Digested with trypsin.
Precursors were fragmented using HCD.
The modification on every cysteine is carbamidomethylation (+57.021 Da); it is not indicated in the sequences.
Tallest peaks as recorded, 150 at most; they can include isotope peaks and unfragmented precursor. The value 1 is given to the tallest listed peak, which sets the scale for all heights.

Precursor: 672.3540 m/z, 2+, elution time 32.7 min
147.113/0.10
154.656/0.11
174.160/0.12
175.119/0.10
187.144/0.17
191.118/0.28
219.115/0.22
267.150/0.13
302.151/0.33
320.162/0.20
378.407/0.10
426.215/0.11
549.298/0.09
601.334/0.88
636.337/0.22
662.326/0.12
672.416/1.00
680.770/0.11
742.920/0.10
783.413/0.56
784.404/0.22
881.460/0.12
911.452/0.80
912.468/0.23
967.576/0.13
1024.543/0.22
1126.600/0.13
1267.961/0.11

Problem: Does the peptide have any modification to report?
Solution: No, there is none to report.

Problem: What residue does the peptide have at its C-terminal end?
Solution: R, that is, arginine.

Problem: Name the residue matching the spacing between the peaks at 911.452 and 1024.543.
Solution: It works out to 113.091, which fits leucine or isoleucine (L/I) (residue mass 113.084).

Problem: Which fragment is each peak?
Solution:
y1 175.119
y5 549.298
y6 636.337
y7 783.413
y8 911.452
y9 1024.543
b2 219.115
b3 320.162
b3-H2O 302.151
a2 191.118

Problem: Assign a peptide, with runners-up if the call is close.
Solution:
1) AFTIQFSSSLSR 99%

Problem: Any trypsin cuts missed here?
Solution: None were missed.

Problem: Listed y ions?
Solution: y1, y5, y6, y7, y8 and y9.

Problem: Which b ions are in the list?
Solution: b2 and b3.

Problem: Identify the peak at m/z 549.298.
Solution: At m/z 549.298: y5, corresponding to the last 5 residues (SSLSR), charge 1+.